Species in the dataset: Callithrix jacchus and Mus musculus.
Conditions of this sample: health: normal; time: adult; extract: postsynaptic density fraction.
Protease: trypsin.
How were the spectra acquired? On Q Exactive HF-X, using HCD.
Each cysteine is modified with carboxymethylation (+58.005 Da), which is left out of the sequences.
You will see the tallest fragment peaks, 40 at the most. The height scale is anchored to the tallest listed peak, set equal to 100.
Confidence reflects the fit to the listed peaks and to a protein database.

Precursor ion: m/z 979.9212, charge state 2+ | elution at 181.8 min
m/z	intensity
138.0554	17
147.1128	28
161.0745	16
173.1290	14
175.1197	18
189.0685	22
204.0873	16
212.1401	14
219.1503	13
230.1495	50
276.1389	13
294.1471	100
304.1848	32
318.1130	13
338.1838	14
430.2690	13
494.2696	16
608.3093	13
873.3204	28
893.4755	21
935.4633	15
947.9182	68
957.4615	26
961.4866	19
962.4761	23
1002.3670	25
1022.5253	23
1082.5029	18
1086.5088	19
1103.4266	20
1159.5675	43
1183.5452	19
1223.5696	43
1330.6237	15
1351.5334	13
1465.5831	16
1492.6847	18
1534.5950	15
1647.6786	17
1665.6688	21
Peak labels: 147.1128 (y1) | 294.1471 (y2) | 494.2696 (y4) | 608.3093 (y5) | 957.4615 (y8) | 1086.5088 (y9) | 1223.5696 (y10) | 189.0685 (b2) | 318.1130 (b3) | 873.3204 (b8) | 1002.3670 (b9) | 1103.4266 (b10) | 1351.5334 (b12) | 1465.5831 (b13) | 1665.6688 (b15) | 230.1495 (y2-CH4SO) | 276.1389 (y2-H2O) | 430.2690 (y4-CH4SO) | 893.4755 (y8-CH4SO) | 1159.5675 (y10-CH4SO) | 1534.5950 (b14-H2O) | 1647.6786 (b15-H2O) | 161.0745 (a2) | 947.9182 (parent-CH4SO++)
Proposed sequence: GMESCGIHETTFNSIM[+15.9949]K
ID confidence: 0.99
Molecular formula: C80H127N21O30S3 | Precursor error: +3.0 ppm | Explained intensity: 70% | Cleavages seen: 10 of 16 | Observed mass: 1957.828 Da | Specificity: one end was not made by the enzyme